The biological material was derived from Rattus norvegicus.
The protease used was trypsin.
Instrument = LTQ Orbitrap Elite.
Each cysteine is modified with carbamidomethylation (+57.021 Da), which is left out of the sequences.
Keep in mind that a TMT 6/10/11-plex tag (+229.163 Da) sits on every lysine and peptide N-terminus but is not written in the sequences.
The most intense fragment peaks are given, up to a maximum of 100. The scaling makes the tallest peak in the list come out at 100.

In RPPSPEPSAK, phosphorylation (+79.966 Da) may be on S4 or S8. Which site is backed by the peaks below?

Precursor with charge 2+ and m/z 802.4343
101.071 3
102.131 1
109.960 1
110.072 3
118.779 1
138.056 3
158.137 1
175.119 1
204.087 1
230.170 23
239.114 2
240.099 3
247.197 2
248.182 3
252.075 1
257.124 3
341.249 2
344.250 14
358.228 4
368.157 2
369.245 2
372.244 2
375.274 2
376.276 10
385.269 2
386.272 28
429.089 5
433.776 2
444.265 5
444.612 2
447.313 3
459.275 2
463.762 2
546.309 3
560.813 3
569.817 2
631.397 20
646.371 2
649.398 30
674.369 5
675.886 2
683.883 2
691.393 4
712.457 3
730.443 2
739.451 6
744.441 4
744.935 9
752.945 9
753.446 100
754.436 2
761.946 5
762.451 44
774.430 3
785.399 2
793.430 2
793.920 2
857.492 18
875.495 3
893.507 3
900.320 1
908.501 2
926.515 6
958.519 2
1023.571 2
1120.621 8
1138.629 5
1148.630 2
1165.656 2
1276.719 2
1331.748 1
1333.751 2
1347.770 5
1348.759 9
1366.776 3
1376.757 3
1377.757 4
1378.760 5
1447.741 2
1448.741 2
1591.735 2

Localized to S4: RPPS[Phospho]PEPSAK. y4 at 631.397 and y6 at 857.492 can be matched with the modification on S4, but not with it on S8.

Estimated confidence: near certain, 99%
Matched peaks: 230.170 -> whole tag, 376.276 -> y1, 386.272 -> b1, 447.313 -> y2, 463.762 -> y7-H3PO4++, 560.813 -> y9-H3PO4++, 631.397 -> y4, 649.398 -> b4-H3PO4, 753.446 -> p-H3PO4++, 793.430 -> p-H2O++, 793.920 -> p-NH3++, 857.492 -> y6, 875.495 -> b6-H3PO4, 926.515 -> y7-H3PO4, 1023.571 -> y8-H3PO4, 1120.621 -> y9-H3PO4